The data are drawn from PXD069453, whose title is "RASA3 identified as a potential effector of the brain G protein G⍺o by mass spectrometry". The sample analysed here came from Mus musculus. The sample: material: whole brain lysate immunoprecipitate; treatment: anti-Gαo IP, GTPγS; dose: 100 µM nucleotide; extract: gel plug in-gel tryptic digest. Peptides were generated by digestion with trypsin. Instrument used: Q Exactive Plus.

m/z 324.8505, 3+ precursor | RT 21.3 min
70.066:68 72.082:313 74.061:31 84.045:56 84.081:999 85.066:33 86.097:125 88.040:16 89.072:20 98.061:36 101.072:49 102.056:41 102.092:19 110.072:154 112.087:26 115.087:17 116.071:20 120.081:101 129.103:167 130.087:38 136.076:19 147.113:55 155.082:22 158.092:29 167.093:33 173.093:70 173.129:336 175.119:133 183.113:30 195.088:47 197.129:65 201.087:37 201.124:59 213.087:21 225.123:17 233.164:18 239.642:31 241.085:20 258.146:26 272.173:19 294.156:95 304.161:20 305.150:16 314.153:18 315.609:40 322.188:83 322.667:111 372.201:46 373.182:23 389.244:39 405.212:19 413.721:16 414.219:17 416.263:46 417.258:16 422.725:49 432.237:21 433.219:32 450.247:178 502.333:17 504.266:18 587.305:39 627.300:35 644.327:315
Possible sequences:
* KTVGHQFR: 0.99
Modified residues: none
Monoisotopic mass: 971.5301 Da
Bond coverage: 7 of 7
Protein match: Unconventional myosin-Va (Myo5a, Q99104)
Protein's organism: Mus musculus
Measured neutral mass: 971.530 Da
Fragment assignments: immonium K-NH3 84.081, y5 644.327, immonium V 72.082, y3 450.247, immonium H 110.072, y1 175.119, y5++ 322.667, immonium F 120.081, y4++ 294.156, y2 322.188, immonium Q-NH3 84.045, immonium Q 101.072, y7++ 422.725, y6++ 372.201, y4 587.305, y5-NH3 627.300, y3-NH3 433.219, immonium T 74.061, y1-NH3 158.092, immonium R-NH3 112.087, int TVG 258.146, y3-H2O 432.237, y5-NH3++ 314.153, y7-H2O++ 413.721